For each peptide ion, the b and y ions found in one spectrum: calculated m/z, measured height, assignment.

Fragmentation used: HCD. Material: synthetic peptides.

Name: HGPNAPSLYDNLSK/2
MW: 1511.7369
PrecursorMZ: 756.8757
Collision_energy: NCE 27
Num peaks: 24
147.113 16 y1
195.088 95 b2
234.145 53 y2
347.229 11 y3
406.183 11 b4
461.272 32 y4
477.220 58 b5
576.299 16 y5
640.307 16 b12 2+
659.836 32 y12 2+
661.305 11 b7
688.346 47 y13 2+
739.362 21 y6
774.389 26 b8
937.453 16 b9
1036.531 100 y9
1052.480 37 b10
1107.568 21 y10
1166.522 32 b11
1221.611 11 y11
1279.607 32 b12
1318.664 68 y12
1366.639 16 b13
1375.685 42 y13

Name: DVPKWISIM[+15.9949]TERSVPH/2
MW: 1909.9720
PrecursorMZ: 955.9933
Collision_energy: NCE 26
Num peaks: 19
156.077 18 y1
253.130 100 y2
595.331 5 y5
626.330 12 b5
736.372 4 y12 2+
739.414 9 b6
800.419 3 y13 2+
825.421 6 y7
829.932 18 b14 2+
848.946 95 y14 2+
878.459 7 b15 2+
898.480 18 y15 2+
972.457 9 y8
1085.541 5 y9
1172.573 28 y10
1285.657 17 y11
1471.736 15 y12
1472.757 6 b12
1658.857 28 b14

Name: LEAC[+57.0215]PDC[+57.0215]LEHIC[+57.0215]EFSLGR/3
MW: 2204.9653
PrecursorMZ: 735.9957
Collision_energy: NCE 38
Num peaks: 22
175.119 15 y1
232.140 13 y2
243.134 100 b2
314.171 23 b3
345.224 6 y3
432.257 17 y4
559.774 13 y9 2+
579.325 25 y5
624.296 2 y10 2+
680.838 3 y11 2+
708.367 15 y6
760.853 15 y12 2+
818.366 10 y13 2+
866.893 29 y14 2+
868.398 71 y7
946.908 5 y15 2+
981.482 51 y8
1118.541 52 y9
1247.584 27 y10
1360.668 8 y11
1520.698 4 y12
1732.778 3 y14